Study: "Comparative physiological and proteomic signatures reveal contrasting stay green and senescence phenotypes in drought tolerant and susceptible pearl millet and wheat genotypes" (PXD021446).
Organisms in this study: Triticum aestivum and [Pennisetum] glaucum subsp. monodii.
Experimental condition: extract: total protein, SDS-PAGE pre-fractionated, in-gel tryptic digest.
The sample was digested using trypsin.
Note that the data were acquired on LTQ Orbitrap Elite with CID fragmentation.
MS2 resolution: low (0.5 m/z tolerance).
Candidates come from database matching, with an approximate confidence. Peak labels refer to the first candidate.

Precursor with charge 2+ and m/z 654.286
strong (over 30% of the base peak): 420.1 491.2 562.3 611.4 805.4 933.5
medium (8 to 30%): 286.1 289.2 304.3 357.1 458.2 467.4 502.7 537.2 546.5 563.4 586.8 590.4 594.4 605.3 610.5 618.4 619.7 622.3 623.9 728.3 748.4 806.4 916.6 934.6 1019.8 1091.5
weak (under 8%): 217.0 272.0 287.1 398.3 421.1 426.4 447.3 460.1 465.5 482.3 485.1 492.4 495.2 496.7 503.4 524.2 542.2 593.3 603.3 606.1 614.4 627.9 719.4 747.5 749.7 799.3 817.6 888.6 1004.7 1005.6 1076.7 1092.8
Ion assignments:
* 289.2 = y3 +GGR
* 420.1 = y4 +M
* 491.2 = y5 +A
* 562.3 = y6 +A
* 748.4 = y8 +DA
* 805.4 = y9 +G
* 933.5 = y10 +Q
* 467.4 = y10 2+
* 502.7 = y11 2+ +A
* 1091.5 = y12 +S
* 546.5 = y12 2+
* 217.0 = b2 +SE
* 304.3 = b3 +S
* 286.1 = b3-H2O
* 357.1 = b4-H2O
* 542.2 = b6-H2O
* 728.3 = b8-H2O
* 799.3 = b9-H2O
* 421.1 = y4 M+1
* 492.4 = y5 M+1
* 563.4 = y6 M+1
* 806.4 = y9 M+1
* 934.6 = y10 M+1
First choice: SESAQGDAAAMGGR 99%
PTMs: none
Elemental formula: C49H82N18O22S
Calculated mass: 1306.5572 Da
Matched intensity: 56%
Bond coverage: 9 of 13
Observed mass: 1306.557 Da
Residues the ladder does not order: S1-E2, D7-A8, G12-R14